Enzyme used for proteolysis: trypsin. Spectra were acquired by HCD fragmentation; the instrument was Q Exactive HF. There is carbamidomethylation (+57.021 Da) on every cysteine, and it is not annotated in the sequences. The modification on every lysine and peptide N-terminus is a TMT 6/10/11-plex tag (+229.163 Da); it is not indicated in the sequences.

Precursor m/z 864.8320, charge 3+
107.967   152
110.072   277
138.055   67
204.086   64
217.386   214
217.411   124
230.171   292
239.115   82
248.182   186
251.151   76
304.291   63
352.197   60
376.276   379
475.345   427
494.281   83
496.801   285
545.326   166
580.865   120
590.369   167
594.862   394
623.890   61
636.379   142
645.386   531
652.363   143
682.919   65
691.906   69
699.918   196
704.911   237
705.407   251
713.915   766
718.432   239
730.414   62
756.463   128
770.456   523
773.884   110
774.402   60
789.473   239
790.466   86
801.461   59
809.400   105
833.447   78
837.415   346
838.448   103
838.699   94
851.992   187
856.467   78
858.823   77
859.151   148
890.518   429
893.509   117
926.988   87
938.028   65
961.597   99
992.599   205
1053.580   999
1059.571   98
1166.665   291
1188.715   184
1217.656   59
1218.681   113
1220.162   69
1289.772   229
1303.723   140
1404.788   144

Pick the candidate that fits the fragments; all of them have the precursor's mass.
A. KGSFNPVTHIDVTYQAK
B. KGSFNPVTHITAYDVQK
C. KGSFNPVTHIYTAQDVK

Answer: C
Matches (b and y ions) = 15 for A, 17 for B and 23 for C.

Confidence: 0.99
Explained peaks: imm(H) = 110.072 | intact tag = 230.171 | internal-TH = 239.115 | internal-HI = 251.151 | internal-THI = 352.197 | y1+ = 376.276 | y2+ = 475.345 | b5++ = 496.801 | b6++ = 545.326 | y3+ = 590.369 | b7++ = 594.862 | b8-H2O++ = 636.379 | b8++ = 645.386 | y9++ = 652.363 | b9-H2O++ = 704.911 | b9-NH3++ = 705.407 | b9++ = 713.915 | y4+ = 718.432 | b10++ = 770.456 | y5+ = 789.473 | b11++ = 851.992 | precursor-H2O+++ = 858.823 | precursor-NH3+++ = 859.151 | y6+ = 890.518 | b12-H2O++ = 893.509 | b13++ = 938.028 | b5+ = 992.599 | y7+ = 1053.580 | b15++ = 1059.571 | y8+ = 1166.665 | b7+ = 1188.715 | b8+ = 1289.772 | y9+ = 1303.723 | y10+ = 1404.788